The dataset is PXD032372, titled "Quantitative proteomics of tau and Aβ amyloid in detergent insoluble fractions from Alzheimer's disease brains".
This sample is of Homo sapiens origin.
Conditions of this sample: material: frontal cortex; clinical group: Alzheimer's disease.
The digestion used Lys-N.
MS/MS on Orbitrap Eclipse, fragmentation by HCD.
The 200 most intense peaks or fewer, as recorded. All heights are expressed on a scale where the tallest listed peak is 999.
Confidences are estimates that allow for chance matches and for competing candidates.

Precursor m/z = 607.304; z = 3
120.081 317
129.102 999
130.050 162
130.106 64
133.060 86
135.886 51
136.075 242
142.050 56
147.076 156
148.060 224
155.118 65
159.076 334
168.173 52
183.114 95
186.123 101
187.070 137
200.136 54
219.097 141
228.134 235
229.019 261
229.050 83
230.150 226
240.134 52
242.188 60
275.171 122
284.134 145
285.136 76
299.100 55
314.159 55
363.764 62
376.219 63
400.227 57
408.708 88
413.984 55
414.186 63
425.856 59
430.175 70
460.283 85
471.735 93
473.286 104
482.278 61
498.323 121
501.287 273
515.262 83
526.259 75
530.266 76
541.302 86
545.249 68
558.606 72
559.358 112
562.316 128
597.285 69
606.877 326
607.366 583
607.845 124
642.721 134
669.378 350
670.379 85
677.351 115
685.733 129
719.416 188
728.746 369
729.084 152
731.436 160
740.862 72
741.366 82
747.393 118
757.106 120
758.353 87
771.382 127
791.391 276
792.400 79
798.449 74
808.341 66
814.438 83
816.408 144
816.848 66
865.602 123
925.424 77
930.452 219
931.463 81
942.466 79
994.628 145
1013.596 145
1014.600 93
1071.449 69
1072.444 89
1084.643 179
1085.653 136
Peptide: KLC[Carbamidomethyl]VPAM[Oxidation]NVNDSVTKQ
How sure: confident
Mods: carbamidomethylation on C3 and oxidation on M7; Chemical formula: C75H130N22O26S2; Matched intensity: 21%; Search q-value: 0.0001
Matched peaks: 130.050 y1-NH3, 147.076 y1, 242.188 b2, 275.171 y2, 376.219 y3, 408.708 b7^2+, 430.175 int. PAM[Oxidation]N, 501.287 b4, 515.262 b9^2+, 562.316 y5, 669.378 b6, 670.379 b6 13C, 677.351 y6, 791.391 y7, 792.400 y7 13C, 816.408 b7, 930.452 b8, 931.463 b8 13C